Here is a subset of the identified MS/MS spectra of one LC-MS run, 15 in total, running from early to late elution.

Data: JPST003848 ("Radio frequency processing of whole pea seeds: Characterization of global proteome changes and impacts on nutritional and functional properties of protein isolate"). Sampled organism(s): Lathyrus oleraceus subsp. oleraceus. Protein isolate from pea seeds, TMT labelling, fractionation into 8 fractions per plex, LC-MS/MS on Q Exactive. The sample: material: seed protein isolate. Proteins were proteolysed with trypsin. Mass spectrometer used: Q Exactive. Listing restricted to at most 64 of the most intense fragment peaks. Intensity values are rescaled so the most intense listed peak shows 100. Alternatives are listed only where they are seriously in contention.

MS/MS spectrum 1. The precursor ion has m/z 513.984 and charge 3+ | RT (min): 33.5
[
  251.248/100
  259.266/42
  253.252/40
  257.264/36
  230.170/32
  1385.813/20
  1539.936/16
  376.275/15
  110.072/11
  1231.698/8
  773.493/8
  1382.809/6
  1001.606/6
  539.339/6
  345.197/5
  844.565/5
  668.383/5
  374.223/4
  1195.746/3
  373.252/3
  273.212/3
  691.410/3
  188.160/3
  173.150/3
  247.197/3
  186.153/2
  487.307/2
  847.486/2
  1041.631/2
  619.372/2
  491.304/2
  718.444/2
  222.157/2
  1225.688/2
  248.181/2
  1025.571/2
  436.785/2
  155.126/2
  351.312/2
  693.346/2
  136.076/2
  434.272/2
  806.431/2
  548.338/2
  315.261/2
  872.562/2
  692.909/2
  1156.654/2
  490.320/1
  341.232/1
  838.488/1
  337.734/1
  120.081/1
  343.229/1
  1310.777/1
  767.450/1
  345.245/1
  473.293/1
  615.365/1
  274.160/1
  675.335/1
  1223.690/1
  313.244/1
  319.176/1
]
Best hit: [TMT6plex]-DK[TMT6plex]AVEYK[TMT6plex] 90%
Calculated monoisotopic mass: 1538.9277 Da | Backbone bonds with an ion: 6 of 6 | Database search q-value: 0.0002 | Source protein: Late embryogenesis abundant protein ECP63-like domain-containing protein (KIW84_062107, A0A9D5A5D8)
Annotation: 136.076 Y immonium | 230.170 intact tag | 345.197 b1 | 376.275 y1 | 436.785 b4²⁺ | 539.339 y2 | 668.383 y3 | 767.450 y4 | 773.493 b3 | 838.488 y5 | 844.565 a4 | 872.562 b4 | 1001.606 b5 | 1195.746 y6 | 1539.936 precursor

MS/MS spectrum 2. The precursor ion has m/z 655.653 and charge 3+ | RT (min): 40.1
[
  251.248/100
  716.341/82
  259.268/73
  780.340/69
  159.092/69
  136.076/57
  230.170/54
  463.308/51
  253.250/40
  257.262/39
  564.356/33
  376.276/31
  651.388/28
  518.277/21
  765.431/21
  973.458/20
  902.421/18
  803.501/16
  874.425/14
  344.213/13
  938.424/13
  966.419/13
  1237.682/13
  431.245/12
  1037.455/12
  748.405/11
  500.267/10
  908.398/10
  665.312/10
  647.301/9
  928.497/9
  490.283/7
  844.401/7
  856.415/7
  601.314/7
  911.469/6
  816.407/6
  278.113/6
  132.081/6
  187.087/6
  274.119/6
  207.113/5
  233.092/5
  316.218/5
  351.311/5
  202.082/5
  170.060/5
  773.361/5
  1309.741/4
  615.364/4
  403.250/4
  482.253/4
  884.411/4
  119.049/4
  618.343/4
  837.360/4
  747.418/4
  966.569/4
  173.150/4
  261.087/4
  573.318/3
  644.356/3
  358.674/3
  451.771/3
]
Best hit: [TMT6plex]-NSSM[Oxidation]DWAYNSTSK[TMT6plex] 99%
Calculated monoisotopic mass: 1963.9351 Da | Backbone bonds with an ion: 12 of 12 | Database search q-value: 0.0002
Annotation: 136.076 Y immonium | 159.092 W immonium | 202.082 internal-NS | 230.170 intact tag | 278.113 internal-YN | 316.218 a1 | 344.213 b1 | 376.276 y1 | 403.250 a2 | 431.245 b2 | 463.308 y2 | 490.283 a3 | 500.267 y7²⁺ | 518.277 b3 | 564.356 y3 | 601.314 b4-CH4SO | 647.301 b4-H2O | 651.388 y4 | 665.312 b4 | 716.341 b5-CH4SO | 747.418 y5-H2O | 748.405 y5-NH3 | 765.431 y5 | 780.340 b5 | 902.421 b6-CH4SO | 911.469 y6-NH3 | 928.497 y6 | 938.424 a6 | 966.419 b6 | 973.458 b7-CH4SO | 1037.455 b7

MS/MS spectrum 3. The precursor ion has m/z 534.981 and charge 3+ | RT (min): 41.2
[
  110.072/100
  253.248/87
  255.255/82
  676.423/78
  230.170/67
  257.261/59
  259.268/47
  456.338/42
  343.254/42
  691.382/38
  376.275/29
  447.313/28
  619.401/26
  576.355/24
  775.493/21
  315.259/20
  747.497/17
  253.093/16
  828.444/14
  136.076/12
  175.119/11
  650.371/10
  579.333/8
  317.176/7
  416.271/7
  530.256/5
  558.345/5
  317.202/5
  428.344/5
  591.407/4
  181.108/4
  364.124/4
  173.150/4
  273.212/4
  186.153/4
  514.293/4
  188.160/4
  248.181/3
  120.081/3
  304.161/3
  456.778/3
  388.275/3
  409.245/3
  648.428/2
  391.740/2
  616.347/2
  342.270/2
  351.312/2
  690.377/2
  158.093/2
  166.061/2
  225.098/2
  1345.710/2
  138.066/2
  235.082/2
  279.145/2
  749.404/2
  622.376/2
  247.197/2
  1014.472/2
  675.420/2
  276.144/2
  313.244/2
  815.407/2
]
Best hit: [TMT6plex]-IIYGVHDEAK[TMT6plex] 99%
Calculated monoisotopic mass: 1601.9183 Da | Backbone bonds with an ion: 9 of 9 | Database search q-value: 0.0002 | Source protein: Proteasome subunit alpha type (KIW84_012258, A0A9D5BHA0)
Annotation: 110.072 H immonium | 136.076 Y immonium | 225.098 internal-HD-CO | 230.170 intact tag | 253.093 internal-HD | 315.259 a1 | 343.254 b1 | 376.275 y1 | 428.344 a2 | 447.313 y2 | 456.338 b2 | 456.778 b6²⁺ | 514.293 b7²⁺ | 558.345 y3-H2O | 576.355 y3 | 591.407 a3 | 619.401 b3 | 648.428 a4 | 676.423 b4 | 691.382 y4 | 747.497 a5 | 775.493 b5 | 828.444 y5

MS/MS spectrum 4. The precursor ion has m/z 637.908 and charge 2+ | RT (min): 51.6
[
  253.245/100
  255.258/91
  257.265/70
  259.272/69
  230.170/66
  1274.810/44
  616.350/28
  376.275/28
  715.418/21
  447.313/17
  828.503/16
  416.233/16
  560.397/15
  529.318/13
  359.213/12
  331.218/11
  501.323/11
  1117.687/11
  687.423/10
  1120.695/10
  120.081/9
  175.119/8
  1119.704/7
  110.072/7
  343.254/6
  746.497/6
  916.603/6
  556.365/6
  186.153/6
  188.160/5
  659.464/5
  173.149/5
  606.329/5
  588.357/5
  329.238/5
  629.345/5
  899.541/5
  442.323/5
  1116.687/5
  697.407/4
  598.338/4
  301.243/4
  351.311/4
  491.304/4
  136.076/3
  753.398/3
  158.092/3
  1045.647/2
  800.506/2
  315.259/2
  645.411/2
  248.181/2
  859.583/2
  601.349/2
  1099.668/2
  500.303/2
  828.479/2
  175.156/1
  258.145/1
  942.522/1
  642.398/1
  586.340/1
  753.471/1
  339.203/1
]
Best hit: [TMT6plex]-EGLSVLAK[TMT6plex] 99%
Calculated monoisotopic mass: 1273.8011 Da | Backbone bonds with an ion: 7 of 7 | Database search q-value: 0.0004 | Source protein: allantoinase (KIW84_015483, A0A9D5H0T8)
Annotation: 230.170 intact tag | 258.145 internal-GLS | 331.218 a1 | 359.213 b1 | 376.275 y1 | 416.233 b2 | 447.313 y2 | 501.323 a3 | 529.318 b3 | 560.397 y3 | 588.357 a4 | 598.338 b4-H2O | 616.350 b4 | 659.464 y4 | 687.423 a5 | 697.407 b5-H2O | 715.418 b5 | 746.497 y5 | 800.506 a6 | 828.503 b6 | 859.583 y6 | 899.541 b7 | 916.603 y7 | 1274.810 precursor

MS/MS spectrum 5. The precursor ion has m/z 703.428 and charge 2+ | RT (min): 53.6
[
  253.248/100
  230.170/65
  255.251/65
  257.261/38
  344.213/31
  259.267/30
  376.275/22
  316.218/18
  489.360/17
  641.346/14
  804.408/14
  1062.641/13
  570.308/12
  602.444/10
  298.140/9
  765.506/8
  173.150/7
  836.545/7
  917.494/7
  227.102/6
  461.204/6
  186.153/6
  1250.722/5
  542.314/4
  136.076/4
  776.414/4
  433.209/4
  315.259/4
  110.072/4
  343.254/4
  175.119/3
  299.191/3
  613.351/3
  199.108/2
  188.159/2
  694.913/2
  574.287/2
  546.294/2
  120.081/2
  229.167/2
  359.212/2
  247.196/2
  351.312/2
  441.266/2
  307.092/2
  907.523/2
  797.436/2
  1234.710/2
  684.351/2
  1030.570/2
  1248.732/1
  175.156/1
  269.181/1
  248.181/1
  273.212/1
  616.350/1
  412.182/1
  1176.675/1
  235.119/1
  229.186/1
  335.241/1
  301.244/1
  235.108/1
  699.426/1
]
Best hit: [TMT6plex]-NPEAYILK[TMT6plex] 99%
Calculated monoisotopic mass: 1404.8382 Da | Backbone bonds with an ion: 7 of 7 | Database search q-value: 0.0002 | Source protein: Lysine--tRNA ligase (KIW84_014071, A0A9D5GYN3)
Annotation: 136.076 Y immonium | 230.170 intact tag | 298.140 internal-PEA | 316.218 a1 | 344.213 b1 | 376.275 y1 | 441.266 b2 | 461.204 internal-PEAY | 489.360 y2 | 542.314 a3 | 570.308 b3 | 574.287 internal-PEAYI | 602.444 y3 | 613.351 a4 | 641.346 b4 | 694.913 precursor-NH3²⁺ | 765.506 y4 | 776.414 a5 | 804.408 b5 | 836.545 y5 | 917.494 b6 | 1030.570 b7 | 1062.641 y7

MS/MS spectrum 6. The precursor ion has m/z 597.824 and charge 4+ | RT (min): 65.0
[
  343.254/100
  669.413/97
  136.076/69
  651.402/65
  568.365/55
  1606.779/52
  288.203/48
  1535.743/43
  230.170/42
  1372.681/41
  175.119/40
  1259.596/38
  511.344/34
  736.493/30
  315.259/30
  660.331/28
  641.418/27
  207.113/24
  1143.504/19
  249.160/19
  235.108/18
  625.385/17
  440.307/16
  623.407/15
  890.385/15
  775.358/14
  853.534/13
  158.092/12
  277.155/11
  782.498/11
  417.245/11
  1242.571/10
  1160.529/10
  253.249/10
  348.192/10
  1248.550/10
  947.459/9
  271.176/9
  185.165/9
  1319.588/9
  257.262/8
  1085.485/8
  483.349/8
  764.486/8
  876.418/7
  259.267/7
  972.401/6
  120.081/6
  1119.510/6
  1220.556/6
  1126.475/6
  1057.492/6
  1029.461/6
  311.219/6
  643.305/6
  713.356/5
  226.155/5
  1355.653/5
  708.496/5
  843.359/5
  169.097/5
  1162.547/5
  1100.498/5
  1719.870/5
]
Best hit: [TMT6plex]-LPAGTIAYLVNRDDNEELR 99%
Calculated monoisotopic mass: 2387.2648 Da | Backbone bonds with an ion: 16 of 18 | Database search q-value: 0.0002
Annotation: 136.076 Y immonium | 158.092 y1-NH3 | 169.097 internal-PA | 175.119 y1 | 207.113 internal-AY-CO | 230.170 intact tag | 235.108 internal-AY | 249.160 internal-YL-CO | 271.176 y2-NH3 | 277.155 internal-YL | 288.203 y2 | 315.259 a1 | 343.254 b1 | 348.192 internal-IAY | 417.245 y3 | 440.307 b2 | 483.349 a3 | 511.344 b3 | 568.365 b4 | 641.418 a5 | 643.305 y5-NH3 | 651.402 b5-H2O | 660.331 y5 | 669.413 b5 | 764.486 b6-H2O | 775.358 y6 | 782.498 b6 | 853.534 b7 | 890.385 y7 | 1029.461 y8-NH3 | 1143.504 y9-NH3 | 1160.529 y9 | 1242.571 y10-NH3 | 1259.596 y10 | 1355.653 y11-NH3 | 1372.681 y11 | 1535.743 y12 | 1606.779 y13 | 1719.870 y14

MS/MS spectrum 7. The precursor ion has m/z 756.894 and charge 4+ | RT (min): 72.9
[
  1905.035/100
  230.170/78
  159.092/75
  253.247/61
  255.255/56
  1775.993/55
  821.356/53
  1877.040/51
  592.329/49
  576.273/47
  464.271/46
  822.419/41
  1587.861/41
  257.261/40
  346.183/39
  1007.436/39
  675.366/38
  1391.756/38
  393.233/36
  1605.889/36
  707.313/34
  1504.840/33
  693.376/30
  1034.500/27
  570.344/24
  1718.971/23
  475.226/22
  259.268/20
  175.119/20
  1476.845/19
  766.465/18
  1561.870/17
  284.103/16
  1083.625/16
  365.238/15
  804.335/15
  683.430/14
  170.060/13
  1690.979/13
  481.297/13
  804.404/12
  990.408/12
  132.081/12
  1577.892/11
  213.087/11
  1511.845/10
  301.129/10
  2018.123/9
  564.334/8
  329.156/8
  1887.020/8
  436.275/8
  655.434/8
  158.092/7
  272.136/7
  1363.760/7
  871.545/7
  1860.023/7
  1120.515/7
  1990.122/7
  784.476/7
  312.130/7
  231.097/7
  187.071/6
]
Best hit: [TMT6plex]-YAQTEPDK[TMT6plex]LTLGEIWNMTEGNR 99%
Calculated monoisotopic mass: 3023.5428 Da | Backbone bonds with an ion: 19 of 21 | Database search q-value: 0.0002 | Source protein: Peroxygenase (KIW84_063752, A0A9D4W9R0)
Annotation: 158.092 y1-NH3 | 159.092 W immonium | 175.119 y1 | 187.071 internal-GE | 213.087 internal-PD | 230.170 intact tag | 231.097 internal-TE | 272.136 y2-NH3 | 301.129 internal-WN | 329.156 y3-NH3 | 346.183 y3 | 365.238 a1 | 393.233 b1 | 436.275 a2 | 464.271 b2 | 475.226 y4 | 564.334 a3 | 570.344 internal-PDK[TMT6plex] | 576.273 y5 | 592.329 b3 | 675.366 b4-H2O | 683.430 internal-PDK[TMT6plex]L | 693.376 b4 | 707.313 y6 | 784.476 internal-PDK[TMT6plex]LT | 804.335 y7-NH3 | 804.404 b5-H2O | 821.356 y7 | 822.419 b5 | 990.408 y8-NH3 | 1007.436 y8 | 1034.500 b7 | 1120.515 y9 | 1363.760 a8 | 1391.756 b8 | 1476.845 a9 | 1504.840 b9 | 1577.892 a10 | 1605.889 b10 | 1690.979 a11 | 1718.971 b11 | 1775.993 b12 | 1877.040 a13 | 1887.020 b13-H2O | 1905.035 b13 | 1990.122 a14 | 2018.123 b14

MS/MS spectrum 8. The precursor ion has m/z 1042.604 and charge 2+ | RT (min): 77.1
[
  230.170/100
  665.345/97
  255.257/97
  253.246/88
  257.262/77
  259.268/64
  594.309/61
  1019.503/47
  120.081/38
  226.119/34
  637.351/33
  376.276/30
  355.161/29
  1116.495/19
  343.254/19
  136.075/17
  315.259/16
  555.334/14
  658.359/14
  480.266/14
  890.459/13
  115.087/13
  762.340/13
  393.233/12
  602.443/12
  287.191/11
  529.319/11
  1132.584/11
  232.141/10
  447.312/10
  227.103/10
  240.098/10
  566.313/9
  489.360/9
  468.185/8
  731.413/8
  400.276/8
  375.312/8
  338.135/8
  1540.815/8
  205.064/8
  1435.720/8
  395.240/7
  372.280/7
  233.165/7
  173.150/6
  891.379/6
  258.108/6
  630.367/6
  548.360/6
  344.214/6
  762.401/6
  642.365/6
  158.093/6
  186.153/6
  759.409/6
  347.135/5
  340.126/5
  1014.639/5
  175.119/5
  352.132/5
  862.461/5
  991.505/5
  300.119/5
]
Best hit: [TMT6plex]-LPDSVQNSPISDLLK[TMT6plex] 90%
Calculated monoisotopic mass: 2083.1931 Da | Backbone bonds with an ion: 7 of 14 | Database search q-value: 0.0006 | Source protein: Poly [ADP-ribose] polymerase (KIW84_074439, A0A9D4VTX5)
Annotation: 230.170 intact tag | 315.259 a1 | 343.254 b1 | 376.276 y1 | 489.360 y2 | 555.334 b3 | 602.443 y3 | 642.365 b4 | 1014.639 y7

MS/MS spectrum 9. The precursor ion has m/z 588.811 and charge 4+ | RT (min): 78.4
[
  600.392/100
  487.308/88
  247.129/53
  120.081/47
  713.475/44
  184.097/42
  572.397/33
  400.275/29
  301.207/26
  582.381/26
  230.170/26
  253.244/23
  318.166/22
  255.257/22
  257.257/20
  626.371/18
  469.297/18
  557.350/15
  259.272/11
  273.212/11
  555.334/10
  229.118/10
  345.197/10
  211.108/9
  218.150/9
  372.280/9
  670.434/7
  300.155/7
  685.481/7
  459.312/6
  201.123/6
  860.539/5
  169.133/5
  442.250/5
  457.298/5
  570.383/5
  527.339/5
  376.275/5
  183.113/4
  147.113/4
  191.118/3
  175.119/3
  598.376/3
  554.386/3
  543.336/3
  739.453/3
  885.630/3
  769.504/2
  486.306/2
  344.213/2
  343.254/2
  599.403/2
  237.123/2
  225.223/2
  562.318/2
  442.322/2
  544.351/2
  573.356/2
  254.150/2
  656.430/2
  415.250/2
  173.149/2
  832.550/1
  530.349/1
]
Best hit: [+229.1629]-DPLALAADLGFDENC[+45.9877]K[+229.1629]R 90%
Source protein: Glucose and ribitol dehydrogenase (KIW84_064039, A0A9D5A5M3)
Annotation: 120.081 F immonium | 175.119 y1 | 230.170 intact tag | 345.197 b1 | 442.250 b2 | 527.339 a3 | 555.334 b3 | 598.376 a4 | 626.371 b4 | 739.453 b5

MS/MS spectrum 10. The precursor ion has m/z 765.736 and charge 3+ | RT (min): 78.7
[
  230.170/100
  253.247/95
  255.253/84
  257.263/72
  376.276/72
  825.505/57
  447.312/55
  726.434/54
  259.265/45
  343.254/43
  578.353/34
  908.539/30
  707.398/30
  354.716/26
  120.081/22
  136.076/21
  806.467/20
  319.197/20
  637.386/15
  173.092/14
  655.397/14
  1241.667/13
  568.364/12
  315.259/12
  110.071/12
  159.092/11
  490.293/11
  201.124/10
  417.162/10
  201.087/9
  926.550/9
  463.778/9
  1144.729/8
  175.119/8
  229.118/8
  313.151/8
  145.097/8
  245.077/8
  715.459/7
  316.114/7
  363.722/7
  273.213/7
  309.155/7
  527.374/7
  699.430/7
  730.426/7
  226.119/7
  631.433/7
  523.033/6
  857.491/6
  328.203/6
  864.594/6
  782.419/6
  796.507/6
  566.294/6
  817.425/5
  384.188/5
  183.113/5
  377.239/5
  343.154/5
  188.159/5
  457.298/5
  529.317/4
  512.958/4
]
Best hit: [+229.1629]-LPQSAVTAEDC[+45.9877]VVEMAK[+229.1629] 90%
Source protein: UDP-arabinopyranose mutase (KIW84_033450, A0A9D5B3S8)
Annotation: 230.170 intact tag | 313.151 internal-PQS | 315.259 a1 | 316.114 internal-AED | 343.254 b1 | 376.276 y1 | 384.188 internal-PQSA | 417.162 internal-TAED | 447.312 y2 | 568.364 b3 | 578.353 y3 | 637.386 b4-H2O | 655.397 b4 | 707.398 y4 | 726.434 b5 | 806.467 y5 | 825.505 b6 | 908.539 b7-H2O | 926.550 b7 | 1241.667 b10

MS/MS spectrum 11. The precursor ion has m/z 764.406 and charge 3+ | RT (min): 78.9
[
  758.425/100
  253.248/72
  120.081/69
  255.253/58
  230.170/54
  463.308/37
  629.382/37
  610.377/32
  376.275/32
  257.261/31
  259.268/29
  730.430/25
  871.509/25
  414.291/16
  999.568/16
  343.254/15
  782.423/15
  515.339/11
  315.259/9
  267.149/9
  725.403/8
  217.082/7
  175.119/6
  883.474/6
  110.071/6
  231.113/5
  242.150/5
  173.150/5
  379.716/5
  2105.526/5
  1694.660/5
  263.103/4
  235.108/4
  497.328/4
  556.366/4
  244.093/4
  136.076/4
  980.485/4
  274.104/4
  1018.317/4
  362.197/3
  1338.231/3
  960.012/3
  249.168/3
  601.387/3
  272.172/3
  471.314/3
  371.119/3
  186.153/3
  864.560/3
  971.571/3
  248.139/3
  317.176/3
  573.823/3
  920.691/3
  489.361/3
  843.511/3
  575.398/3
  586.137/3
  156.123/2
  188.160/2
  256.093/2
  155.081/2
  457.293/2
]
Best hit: [TMT6plex]-LATNELQFFDTGDFSK[TMT6plex] 99%
Calculated monoisotopic mass: 2290.1887 Da | Backbone bonds with an ion: 13 of 15 | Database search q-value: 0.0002 | Source protein: Eukaryotic translation initiation factor 2A (KIW84_073117, A0A9D4VMS5)
Annotation: 120.081 F immonium | 217.082 internal-DT | 230.170 intact tag | 235.108 internal-FS | 242.150 internal-LQ | 244.093 internal-NE | 256.093 internal-DTG-H2O | 263.103 internal-FD | 274.104 internal-DTG | 315.259 a1 | 343.254 b1 | 376.275 y1 | 414.291 b2 | 463.308 y2 | 497.328 b3-H2O | 515.339 b3 | 601.387 a4 | 610.377 y3 | 629.382 b4 | 725.403 y4 | 730.430 a5 | 758.425 b5 | 782.423 y5 | 843.511 a6 | 871.509 b6 | 883.474 y6 | 971.571 a7 | 980.485 y7-H2O | 999.568 b7

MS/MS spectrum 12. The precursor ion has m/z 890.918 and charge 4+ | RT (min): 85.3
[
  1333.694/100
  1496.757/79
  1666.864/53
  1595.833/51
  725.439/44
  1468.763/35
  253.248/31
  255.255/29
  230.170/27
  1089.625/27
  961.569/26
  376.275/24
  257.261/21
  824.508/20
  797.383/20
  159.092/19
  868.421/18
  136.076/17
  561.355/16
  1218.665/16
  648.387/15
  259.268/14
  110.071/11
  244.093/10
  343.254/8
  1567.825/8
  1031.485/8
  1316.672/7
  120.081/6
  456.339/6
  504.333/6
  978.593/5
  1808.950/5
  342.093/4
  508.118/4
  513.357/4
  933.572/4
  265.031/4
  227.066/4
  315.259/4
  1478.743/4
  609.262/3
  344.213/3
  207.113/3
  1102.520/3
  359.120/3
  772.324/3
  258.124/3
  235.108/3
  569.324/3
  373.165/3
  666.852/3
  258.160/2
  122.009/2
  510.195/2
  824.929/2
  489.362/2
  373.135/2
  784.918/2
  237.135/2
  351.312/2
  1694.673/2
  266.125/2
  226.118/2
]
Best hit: [+229.1629]-ILGPDVHQEDYVAWVC[+45.9877]DQDAYAC[+45.9877]SGQK[+229.1629] 90%
Source protein: Aldehyde dehydrogenase domain-containing protein (KIW84_041706, A0A9D5ASE6)
Annotation: 110.071 H immonium | 136.076 Y immonium | 159.092 W immonium | 207.113 internal-AY-CO | 230.170 intact tag | 235.108 internal-AY | 237.135 internal-VH | 244.093 internal-DQ | 258.124 internal-AW | 265.031 internal-C[+45.9877]D | 266.125 internal-HQ | 315.259 a1 | 343.254 b1 | 359.120 internal-DQD | 373.135 internal-QED | 376.275 y1 | 456.339 b2 | 504.333 y2 | 508.118 internal-C[+45.9877]DQD | 510.195 internal-HQED | 513.357 b3 | 561.355 y3 | 648.387 y4 | 725.439 b5 | 797.383 y5 | 824.508 b6 | 824.929 b13-H2O²⁺ | 868.421 y6 | 933.572 a7 | 961.569 b7 | 1031.485 y7 | 1089.625 b8 | 1102.520 y8 | 1218.665 b9 | 1316.672 b10-NH3 | 1333.694 b10 | 1468.763 a11 | 1478.743 b11-H2O | 1496.757 b11 | 1567.825 a12 | 1595.833 b12 | 1666.864 b13

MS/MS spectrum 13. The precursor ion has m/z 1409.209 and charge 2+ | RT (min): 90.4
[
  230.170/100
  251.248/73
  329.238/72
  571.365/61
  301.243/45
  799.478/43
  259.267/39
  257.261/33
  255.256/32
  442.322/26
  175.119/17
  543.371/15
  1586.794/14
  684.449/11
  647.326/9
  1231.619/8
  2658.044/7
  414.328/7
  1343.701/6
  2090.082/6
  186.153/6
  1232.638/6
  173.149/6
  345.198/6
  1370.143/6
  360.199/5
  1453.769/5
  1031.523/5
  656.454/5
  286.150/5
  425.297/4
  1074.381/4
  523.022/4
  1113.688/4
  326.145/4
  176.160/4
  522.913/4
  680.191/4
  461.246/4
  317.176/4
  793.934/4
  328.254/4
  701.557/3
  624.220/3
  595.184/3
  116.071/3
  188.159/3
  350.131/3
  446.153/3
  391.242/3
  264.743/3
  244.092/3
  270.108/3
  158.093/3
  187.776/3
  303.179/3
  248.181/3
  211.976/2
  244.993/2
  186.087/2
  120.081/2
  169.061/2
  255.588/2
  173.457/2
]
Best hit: [TMT6plex]-VLELDTESDGGEIQAALAEWTGQR 99%
Calculated monoisotopic mass: 2816.4031 Da | Backbone bonds with an ion: 13 of 23 | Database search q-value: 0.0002 | Source protein: Glutaredoxin (KIW84_053388, A0A9D5AG68)
Annotation: 158.093 y1-NH3 | 175.119 y1 | 186.087 internal-GQ | 230.170 intact tag | 244.092 internal-GGE | 286.150 y2-NH3 | 301.243 a1 | 303.179 y2 | 329.238 b1 | 360.199 y3 | 414.328 a2 | 442.322 b2 | 461.246 y4 | 543.371 a3 | 571.365 b3 | 647.326 y5 | 656.454 a4 | 684.449 b4 | 799.478 b5 | 1031.523 y9 | 1231.619 b9 | 1343.701 y12 | 1586.794 y15

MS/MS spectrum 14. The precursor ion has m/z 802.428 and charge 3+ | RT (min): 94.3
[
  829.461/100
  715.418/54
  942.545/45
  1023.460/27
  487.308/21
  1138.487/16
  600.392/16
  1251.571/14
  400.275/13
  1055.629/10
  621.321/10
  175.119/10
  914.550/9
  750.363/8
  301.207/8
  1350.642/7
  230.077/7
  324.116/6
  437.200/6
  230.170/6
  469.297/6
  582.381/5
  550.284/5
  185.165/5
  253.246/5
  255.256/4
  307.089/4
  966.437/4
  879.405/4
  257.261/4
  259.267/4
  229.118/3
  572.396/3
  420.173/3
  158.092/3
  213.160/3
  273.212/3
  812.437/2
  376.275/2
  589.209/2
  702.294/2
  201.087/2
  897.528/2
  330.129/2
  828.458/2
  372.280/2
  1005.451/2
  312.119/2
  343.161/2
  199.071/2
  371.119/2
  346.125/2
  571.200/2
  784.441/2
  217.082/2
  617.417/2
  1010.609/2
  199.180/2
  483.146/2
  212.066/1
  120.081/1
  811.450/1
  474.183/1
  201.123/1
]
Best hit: [+229.1629]-AVSIDNLLVLDGSEEALLC[+45.9877]R 90%
Source protein: Uncharacterized protein (KIW84_071809, A0A9D4VK09)
Annotation: 158.092 y1-NH3 | 175.119 y1 | 185.165 internal-LV-CO | 199.071 internal-SE-H2O | 201.087 internal-EA | 201.123 internal-SI | 213.160 internal-LV | 217.082 internal-SE | 229.118 internal-ID | 230.077 internal-DN | 230.170 intact tag | 273.212 a1 | 301.207 b1 | 307.089 y2-NH3 | 312.119 internal-EEA-H2O | 324.116 y2 | 330.129 internal-EEA | 343.161 internal-IDN | 346.125 internal-SEE | 372.280 a2 | 400.275 b2 | 420.173 y3-NH3 | 437.200 y3 | 469.297 b3-H2O | 487.308 b3 | 550.284 y4 | 572.396 a4 | 582.381 b4-H2O | 600.392 b4 | 621.321 y5 | 715.418 b5 | 750.363 y6 | 811.450 b6-H2O | 812.437 b6-NH3 | 829.461 b6 | 879.405 y7 | 914.550 a7 | 942.545 b7 | 966.437 y8 | 1005.451 y9-H2O | 1023.460 y9 | 1055.629 b8 | 1138.487 y10 | 1251.571 y11 | 1350.642 y12

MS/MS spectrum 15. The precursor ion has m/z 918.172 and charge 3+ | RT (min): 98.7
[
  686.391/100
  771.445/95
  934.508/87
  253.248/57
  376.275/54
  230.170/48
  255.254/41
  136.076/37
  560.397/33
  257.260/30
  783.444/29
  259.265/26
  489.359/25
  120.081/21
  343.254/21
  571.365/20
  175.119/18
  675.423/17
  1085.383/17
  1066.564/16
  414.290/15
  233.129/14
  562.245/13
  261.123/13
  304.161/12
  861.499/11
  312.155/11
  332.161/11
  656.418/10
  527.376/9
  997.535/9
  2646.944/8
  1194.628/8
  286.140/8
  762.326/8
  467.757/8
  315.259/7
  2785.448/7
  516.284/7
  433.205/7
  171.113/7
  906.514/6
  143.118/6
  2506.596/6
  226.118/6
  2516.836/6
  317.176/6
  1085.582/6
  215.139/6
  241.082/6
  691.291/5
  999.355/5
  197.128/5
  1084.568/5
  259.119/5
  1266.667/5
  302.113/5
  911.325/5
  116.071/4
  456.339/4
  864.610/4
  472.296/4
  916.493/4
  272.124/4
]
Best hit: [TMT6plex]-LAIEDYPYAVDGLEIWDAIK[TMT6plex] 99%
Calculated monoisotopic mass: 2751.4777 Da | Backbone bonds with an ion: 12 of 19 | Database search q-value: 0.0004
Annotation: 136.076 Y immonium | 230.170 intact tag | 272.124 internal-VDG | 286.140 internal-AVD | 315.259 a1 | 332.161 internal-PYA | 343.254 b1 | 376.275 y1 | 414.290 b2 | 489.359 y2 | 527.376 b3 | 560.397 y3 | 656.418 b4 | 675.423 y4 | 771.445 b5 | 861.499 y5 | 906.514 a6 | 916.493 b6-H2O | 934.508 b6 | 1194.628 b8